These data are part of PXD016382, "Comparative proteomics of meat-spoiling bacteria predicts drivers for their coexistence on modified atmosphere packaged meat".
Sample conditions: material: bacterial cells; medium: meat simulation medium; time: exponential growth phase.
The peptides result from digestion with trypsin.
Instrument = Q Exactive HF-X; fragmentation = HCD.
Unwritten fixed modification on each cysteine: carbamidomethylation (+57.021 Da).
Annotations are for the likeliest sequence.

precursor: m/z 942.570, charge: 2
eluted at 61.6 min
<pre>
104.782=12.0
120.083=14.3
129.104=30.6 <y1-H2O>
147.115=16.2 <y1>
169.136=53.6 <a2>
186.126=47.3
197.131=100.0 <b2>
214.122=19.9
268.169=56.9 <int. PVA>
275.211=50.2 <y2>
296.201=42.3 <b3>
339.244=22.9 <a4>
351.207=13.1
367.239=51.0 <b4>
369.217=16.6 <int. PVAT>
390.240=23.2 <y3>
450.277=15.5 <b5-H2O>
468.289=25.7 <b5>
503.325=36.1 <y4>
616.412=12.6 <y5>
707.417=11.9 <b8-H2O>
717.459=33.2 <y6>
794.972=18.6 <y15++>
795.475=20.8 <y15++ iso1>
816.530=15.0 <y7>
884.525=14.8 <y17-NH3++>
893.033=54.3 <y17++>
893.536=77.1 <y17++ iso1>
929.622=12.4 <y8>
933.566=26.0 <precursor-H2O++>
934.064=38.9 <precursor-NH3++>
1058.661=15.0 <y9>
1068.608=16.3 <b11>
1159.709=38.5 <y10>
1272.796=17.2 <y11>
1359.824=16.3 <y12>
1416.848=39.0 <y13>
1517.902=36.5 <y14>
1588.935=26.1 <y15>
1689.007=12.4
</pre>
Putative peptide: VPVATGSLTELVTILDKK, probability 99%
Molecular formula: C85H150N20O27 | Calculated monoisotopic mass: 1883.0979 Da | Matched intensity: 90% | Bonds covered: 17 of 17 | Taxon: Carnobacterium maltaromaticum | Precursor neutral mass: 1883.125 Da | Stretches of unproven order: none